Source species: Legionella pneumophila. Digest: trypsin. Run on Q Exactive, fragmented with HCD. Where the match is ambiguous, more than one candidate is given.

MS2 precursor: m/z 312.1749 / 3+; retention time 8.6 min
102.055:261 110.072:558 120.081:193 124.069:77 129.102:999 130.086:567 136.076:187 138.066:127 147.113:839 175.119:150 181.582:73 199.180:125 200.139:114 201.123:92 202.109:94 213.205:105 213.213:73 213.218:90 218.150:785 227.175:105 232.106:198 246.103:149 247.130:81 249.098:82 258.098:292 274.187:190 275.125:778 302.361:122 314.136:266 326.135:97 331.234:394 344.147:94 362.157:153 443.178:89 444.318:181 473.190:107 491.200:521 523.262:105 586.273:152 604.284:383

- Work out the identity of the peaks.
  147.113 y1 +K, 218.150 y2 +A, 331.234 y3 +L, 444.318 y4 +L, 275.125 b2 +HH, 138.066 b2^2, 362.157 b3 +S, 181.582 b3^2, 491.200 b4 +E, 246.103 b4^2, 604.284 b5 +L, 129.102 y1-H2O, 130.086 y1-NH3, 200.139 y2-H2O, 201.123 y2-NH3, 344.147 b3-H2O, 473.190 b4-H2O, 586.273 b5-H2O, 247.130 a2, 199.180 LL-CO internal, 227.175 LL internal, 102.055 immonium E, 110.072 immonium H

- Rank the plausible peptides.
  - HHSELLAK: 0.99